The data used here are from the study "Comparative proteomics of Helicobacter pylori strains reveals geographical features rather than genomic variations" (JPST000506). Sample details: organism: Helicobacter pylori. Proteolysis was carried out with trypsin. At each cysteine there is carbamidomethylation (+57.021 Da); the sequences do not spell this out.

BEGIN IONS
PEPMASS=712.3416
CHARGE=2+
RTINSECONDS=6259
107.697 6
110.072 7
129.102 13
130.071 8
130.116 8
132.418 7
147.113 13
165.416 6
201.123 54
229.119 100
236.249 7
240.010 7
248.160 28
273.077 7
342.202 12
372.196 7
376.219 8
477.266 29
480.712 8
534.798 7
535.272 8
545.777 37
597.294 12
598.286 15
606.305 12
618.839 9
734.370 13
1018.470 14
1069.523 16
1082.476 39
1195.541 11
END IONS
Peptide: VELSNM[+15.9949]QETQTK
Confidence: 0.99
Formula: C57H98N16O24S
Explained intensity: 64%
Cleavages seen: 8 of 11
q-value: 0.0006
From protein: Phosphoenolpyruvate synthase (ppsA, P56070)
Protein positions: 483-494
Measured neutral mass: 1422.669 Da
Order taken from the database: V1-E2, S4-M6
What each peak is:
ion	m/z
y(1)-H2O	129.102
y(1)	147.113
a(2)	201.123
b(2)	229.119
y(2)	248.160
b(3)	342.202
y(3)	376.219
y(4)	477.266
y(10)++	598.286
y(5)	606.305
y(6)	734.370
y(9)	1082.476